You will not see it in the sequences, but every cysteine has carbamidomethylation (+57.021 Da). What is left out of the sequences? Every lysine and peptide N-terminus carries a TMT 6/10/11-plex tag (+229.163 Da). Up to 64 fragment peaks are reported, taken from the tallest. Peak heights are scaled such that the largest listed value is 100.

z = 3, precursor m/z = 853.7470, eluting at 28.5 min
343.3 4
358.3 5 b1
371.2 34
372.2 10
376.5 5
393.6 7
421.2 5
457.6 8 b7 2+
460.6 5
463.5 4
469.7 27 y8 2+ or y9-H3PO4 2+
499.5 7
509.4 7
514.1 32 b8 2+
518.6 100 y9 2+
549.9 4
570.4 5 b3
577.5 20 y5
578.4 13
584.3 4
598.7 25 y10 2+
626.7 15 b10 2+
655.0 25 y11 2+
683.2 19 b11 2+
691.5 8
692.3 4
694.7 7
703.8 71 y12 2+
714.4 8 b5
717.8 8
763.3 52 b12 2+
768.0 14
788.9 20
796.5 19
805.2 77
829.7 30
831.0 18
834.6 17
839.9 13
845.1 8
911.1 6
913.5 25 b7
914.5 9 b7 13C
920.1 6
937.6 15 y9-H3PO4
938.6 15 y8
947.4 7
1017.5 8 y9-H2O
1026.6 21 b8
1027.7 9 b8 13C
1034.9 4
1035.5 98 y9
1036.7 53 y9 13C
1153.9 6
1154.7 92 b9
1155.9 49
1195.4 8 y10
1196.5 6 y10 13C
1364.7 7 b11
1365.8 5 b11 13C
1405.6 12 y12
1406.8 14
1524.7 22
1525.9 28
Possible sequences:
- QPDSGAQIQPLCPPPS(ph)PGTFR [0.95]
Formula: C106[13C]4H173N29[15N]O36PS
Bond coverage: 11 of 20
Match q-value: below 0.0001
Measured neutral mass: 2558.219 Da
Order not shown by the fragments: P2-D3, S4-G5, A6-Q7, P14-S16, P17-R21

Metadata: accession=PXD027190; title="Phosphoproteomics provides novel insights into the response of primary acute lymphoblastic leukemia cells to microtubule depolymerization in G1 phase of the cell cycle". Source organism: Homo sapiens. Recorded for this sample: strain: ALL-5 primary acute lymphoblastic leukemia cells; material: cells (G1 phase, elutriated); health: acute lymphoblastic leukemia; medium: Iscove's Modified Dulbecco's Medium with supplements; extract: phosphopeptide enriched (TiO2 and Fe-NTA). Enzyme used for proteolysis: trypsin. Data acquired on Orbitrap Fusion Lumos. Fragment tolerance: 0.5 m/z.